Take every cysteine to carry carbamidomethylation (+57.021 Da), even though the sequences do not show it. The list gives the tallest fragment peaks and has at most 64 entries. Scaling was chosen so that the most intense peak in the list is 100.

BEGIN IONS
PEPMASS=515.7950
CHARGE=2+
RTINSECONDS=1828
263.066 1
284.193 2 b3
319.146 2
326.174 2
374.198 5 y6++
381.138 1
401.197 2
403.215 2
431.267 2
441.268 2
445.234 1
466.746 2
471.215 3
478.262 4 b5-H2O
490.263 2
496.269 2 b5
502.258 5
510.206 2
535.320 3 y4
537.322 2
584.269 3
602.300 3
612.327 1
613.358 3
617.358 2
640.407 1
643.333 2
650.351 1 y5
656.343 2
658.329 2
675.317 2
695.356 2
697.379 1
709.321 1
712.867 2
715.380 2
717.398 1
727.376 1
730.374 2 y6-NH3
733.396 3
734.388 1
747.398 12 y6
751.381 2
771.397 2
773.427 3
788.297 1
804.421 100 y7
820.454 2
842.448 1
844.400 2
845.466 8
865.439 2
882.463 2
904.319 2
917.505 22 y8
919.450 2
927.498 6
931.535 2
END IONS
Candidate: IIGPDIFQK 0.99
PTMs: none
Monoisotopic mass: 1029.5859 Da
Precursor error: -10.1 ppm
Source protein: BRO domain-containing protein 1 (PDIGIT_LOCUS10286, A0A9W4XX71)
Position in protein: 365-373
Measured neutral mass: 1029.575 Da
Residues whose order the peaks leave open: I6-K9

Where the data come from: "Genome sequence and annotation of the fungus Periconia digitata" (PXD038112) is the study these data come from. The sample is from Periconia digitata. The sample: strain: Y3 (CNCM I-4278); material: mycelium. Proteins were subjected to digestion with trypsin. Mass spectrometer used: timsTOF Pro.